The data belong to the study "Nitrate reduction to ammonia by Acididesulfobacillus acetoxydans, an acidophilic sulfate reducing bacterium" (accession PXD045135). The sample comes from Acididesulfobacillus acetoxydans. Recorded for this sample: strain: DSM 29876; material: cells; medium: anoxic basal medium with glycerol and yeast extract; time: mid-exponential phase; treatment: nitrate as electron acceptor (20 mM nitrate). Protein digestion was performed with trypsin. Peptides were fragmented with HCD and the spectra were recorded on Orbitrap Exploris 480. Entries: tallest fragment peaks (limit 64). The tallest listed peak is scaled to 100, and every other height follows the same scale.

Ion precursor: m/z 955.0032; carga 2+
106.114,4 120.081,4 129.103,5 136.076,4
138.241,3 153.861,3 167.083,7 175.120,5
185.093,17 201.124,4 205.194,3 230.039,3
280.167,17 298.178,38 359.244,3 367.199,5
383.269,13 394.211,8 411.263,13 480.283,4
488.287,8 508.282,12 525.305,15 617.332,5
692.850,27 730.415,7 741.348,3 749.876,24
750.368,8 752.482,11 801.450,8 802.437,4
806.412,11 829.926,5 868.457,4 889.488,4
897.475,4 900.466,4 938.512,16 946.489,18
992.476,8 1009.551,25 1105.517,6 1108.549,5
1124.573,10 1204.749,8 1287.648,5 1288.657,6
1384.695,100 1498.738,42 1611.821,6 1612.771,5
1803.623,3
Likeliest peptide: PSIINPYDAHALEEAIR
Estimated probability: 0.99
Modifications: none; Theoretical neutral mass: 1907.9741 Da; Precursor mass error: +9.3 ppm; Intensity explained: 80%; Bond coverage: 14 of 16; Observed mass: 1907.992 Da; Specificity: one end was not made by the enzyme; Order not shown by the fragments: P1-S2, A15-I16
Annotation: {"175.120": "y(1)", "359.244": "y(3)", "488.287": "y(4)", "617.332": "y(5)", "730.415": "y(6)", "801.450": "y(7)", "938.512": "y(8)", "1009.551": "y(9)", "1124.573": "y(10)", "1287.648": "y(11)", "1384.695": "y(12)", "692.850": "y(12)++", "1498.738": "y(13)", "749.876": "y(13)++", "1611.821": "y(14)", "806.412": "y(14)++", "185.093": "b(2)", "298.178": "b(3)", "411.263": "b(4)", "525.305": "b(5)", "1108.549": "b(10)", "897.475": "y(16)-H2O++", "167.083": "b(2)-H2O", "280.167": "b(3)-H2O", "508.282": "b(5)-NH3", "383.269": "a(4)", "946.489": "precursor-NH3++", "201.124": "internal SI", "136.076": "imm Y", "1288.657": "y(11) M+1"}